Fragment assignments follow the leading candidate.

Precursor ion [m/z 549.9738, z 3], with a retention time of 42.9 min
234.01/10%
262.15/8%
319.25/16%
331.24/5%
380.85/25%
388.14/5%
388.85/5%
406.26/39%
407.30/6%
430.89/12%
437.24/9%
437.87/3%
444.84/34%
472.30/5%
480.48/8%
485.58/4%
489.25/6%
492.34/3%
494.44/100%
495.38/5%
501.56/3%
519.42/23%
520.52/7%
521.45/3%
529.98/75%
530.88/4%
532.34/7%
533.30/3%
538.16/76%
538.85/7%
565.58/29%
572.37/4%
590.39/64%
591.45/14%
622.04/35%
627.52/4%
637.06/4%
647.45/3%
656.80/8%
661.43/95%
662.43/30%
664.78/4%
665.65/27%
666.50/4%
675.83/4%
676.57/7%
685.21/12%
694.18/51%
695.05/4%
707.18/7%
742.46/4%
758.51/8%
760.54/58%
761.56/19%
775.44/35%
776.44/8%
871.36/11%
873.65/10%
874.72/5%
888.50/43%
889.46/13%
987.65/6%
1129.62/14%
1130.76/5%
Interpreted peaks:
y3 +TAK	319.25
y4 +S	406.26
y5 +L	519.42
y6 +A	590.39
y7 +A	661.43
y7^2	331.24
y8 +V	760.54
y8^2	380.85
y9 +I	873.65
y9^2	437.24
y10^2 +Q	501.56
y13^2 +LTG	637.06
y15^2 +GG	694.18
b2 +[Carbamidomethyl]-GF	262.15
b5 +GGL	489.25
b7 +TG	647.45
b8 +Q	775.44
b9 +I	888.50
b9^2	444.84
b10 +V	987.65
b10^2	494.44
b12 +AA	1129.62
b12^2	565.58
b13^2 +L	622.04
y10-H2O^2	492.34
y16-H2O^2	758.51
y11^2 or b11^2	529.98
y14^2 or b14^2	665.65
y4 isotope	407.30
y5 isotope	520.52
y6 isotope	591.45
y7 isotope	662.43
y8 isotope	761.56
b8 isotope	776.44
y9 isotope	874.72
b9 isotope	889.46
b12 isotope	1130.76
Candidate: [Carbamidomethyl]-GFGGLTGQIVAALSTAK
Confidence: 0.40
Could also be: nothing close
Precursor neutral mass: 1646.900 Da

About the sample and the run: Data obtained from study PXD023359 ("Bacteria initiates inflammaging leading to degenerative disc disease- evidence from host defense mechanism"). Source organism: Homo sapiens. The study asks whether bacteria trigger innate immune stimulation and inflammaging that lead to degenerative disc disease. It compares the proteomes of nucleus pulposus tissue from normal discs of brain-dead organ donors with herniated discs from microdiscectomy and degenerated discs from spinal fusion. Protein digestion was performed with trypsin. How were the spectra acquired? On LTQ Orbitrap Velos, using CID. Low-resolution MS/MS; allow 0.5 m/z on fragment masses.